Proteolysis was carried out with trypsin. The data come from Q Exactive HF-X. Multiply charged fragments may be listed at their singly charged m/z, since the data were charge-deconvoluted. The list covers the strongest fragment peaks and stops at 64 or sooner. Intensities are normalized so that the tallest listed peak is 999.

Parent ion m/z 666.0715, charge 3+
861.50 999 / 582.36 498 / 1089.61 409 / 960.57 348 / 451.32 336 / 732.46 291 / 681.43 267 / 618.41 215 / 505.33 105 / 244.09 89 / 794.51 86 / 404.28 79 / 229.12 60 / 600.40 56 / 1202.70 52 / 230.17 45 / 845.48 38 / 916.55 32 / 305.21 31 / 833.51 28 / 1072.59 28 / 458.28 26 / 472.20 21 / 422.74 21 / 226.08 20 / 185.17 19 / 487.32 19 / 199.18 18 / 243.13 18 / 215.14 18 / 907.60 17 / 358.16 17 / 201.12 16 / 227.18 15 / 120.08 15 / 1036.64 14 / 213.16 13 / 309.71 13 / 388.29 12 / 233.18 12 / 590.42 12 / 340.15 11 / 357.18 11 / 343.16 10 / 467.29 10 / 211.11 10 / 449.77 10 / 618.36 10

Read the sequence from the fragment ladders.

Since the precursor at m/z 666.0715 has charge 3+, its neutral mass is 1995.193 Da.

y series | from C-terminus | start H2O + H+ (19.018):
y1 451.32: +432.30 = K(+304.21)
y2 582.36: +131.04 = M
y3 681.43: +99.07 = V
y4 794.51: +113.08 = L/I
y5 907.60: +113.09 = L/I
y6 1036.64: +129.04 = E
Whole peptide (MH+) minus the last y ion: 959.56 = residues left unassigned

The b series goes from the N-terminus, and its starting value is a proton (1.007):
b1 404.28: +403.27 = V with the terminal +304.21
b2 505.33: +101.05 = T
b3 618.41: +113.08 = L/I
b4 732.46: +114.05 = N
b5 861.50: +129.04 = E
b6 960.57: +99.07 = V
b7 1089.61: +129.04 = E
b8 1202.70: +113.09 = L/I

Peptide: [TMTpro]-VTINEVELLVMK[TMTpro] | calculated mass: 1995.194 Da. The masses do not tell L from I, so that choice is not read from the ladders.

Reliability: 99%
Peak annotations: 185.17 int LV-CO, 199.18 int LL-CO, 201.12 int EV-CO, 211.11 int EV-H2O, 213.16 int LV, 215.14 int TI, 226.08 int NE-H2O, 227.18 int LL, 229.12 int EV, 243.13 int EL, 244.09 int NE, 305.21 intact tag, 340.15 int EVE-H2O, 343.16 int NEV, 357.18 int INE, 358.16 int EVE, 404.28 b1, 451.32 y1, 472.20 int NEVE, 487.32 b2-H2O, 505.33 b2, 582.36 y2, 590.42 a3, 600.40 b3-H2O, 618.41 b3, 681.43 y3, 732.46 b4, 794.51 y4, 833.51 a5, 861.50 b5, 907.60 y5, 960.57 b6, 1036.64 y6, 1072.59 b7-NH3, 1089.61 b7, 1202.70 b8